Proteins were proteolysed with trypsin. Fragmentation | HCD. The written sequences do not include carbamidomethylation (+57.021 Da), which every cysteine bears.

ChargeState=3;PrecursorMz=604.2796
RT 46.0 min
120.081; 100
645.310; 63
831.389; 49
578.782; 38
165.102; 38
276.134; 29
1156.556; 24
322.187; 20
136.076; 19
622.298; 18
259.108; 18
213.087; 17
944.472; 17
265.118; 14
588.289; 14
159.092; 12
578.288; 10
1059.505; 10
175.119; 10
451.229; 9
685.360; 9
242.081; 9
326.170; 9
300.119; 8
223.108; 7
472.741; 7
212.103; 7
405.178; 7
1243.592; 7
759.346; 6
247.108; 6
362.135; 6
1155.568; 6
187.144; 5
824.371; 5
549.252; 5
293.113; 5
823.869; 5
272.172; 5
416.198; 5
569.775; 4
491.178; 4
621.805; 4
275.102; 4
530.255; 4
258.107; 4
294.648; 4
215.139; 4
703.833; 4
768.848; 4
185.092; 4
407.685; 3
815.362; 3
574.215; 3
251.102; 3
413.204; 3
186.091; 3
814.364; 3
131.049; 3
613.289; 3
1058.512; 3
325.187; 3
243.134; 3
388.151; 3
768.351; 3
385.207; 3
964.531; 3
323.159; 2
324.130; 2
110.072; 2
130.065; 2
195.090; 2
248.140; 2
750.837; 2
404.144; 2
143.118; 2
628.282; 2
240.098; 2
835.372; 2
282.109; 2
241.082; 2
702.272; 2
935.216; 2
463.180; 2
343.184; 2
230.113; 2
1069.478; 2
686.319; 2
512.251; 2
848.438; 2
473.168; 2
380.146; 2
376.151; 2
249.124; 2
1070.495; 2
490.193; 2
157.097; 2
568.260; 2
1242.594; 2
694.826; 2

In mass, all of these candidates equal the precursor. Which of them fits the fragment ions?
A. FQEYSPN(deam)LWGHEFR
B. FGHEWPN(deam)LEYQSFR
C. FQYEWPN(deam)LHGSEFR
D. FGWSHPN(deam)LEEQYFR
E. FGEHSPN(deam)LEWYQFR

FQEYSPN(deam)LWGHEFR, listed as A.

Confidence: 0.99
Peak assignments: 110.07 H immonium, 120.08 F immonium, 136.08 Y immonium, 157.10 internal-SP-CO, 159.09 W immonium, 175.12 y1+, 185.09 internal-SP, 195.09 internal-GH, 213.09 internal-PN(deam), 223.11 internal-YS-CO, 230.11 internal-QE-CO, 240.10 internal-QE-H2O, 248.14 a2+, 251.10 internal-YS, 258.11 internal-QE, 259.11 b2-NH3+, 265.12 internal-EY-CO, 275.10 internal-EY-H2O, 276.13 b2+, 282.11 internal-SPN(deam)-H2O, 293.11 internal-EY, 294.65 y4++, 300.12 internal-SPN(deam), 322.19 y2+, 323.16 y5++, 324.13 internal-GHE, 326.17 internal-PN(deam)L, 362.14 internal-EYS-H2O, 380.15 internal-EYS, 388.15 b3-NH3+, 405.18 b3+, 407.69 y6-NH3++, 413.20 internal-SPN(deam)L, 416.20 y6++, 451.23 y3+, 463.18 internal-YSPN(deam), 472.74 y7++, 512.25 internal-PN(deam)LW, 530.26 y8++, 569.78 y9-H2O++, 578.78 y9++, 588.29 y4+, 613.29 y10-H2O++, 622.30 y10++, 628.28 y5-NH3+, 645.31 y5+, 694.83 y11-H2O++, 703.83 y11++, 759.35 y12-H2O++, 768.35 y12++, 768.85 y12++ isotope, 814.36 y6-NH3+, 823.87 y13-NH3++, 824.37 y13-NH3++ isotope, 831.39 y6+, 944.47 y7+, 1059.51 y8+, 1156.56 y9+, 1243.59 y10+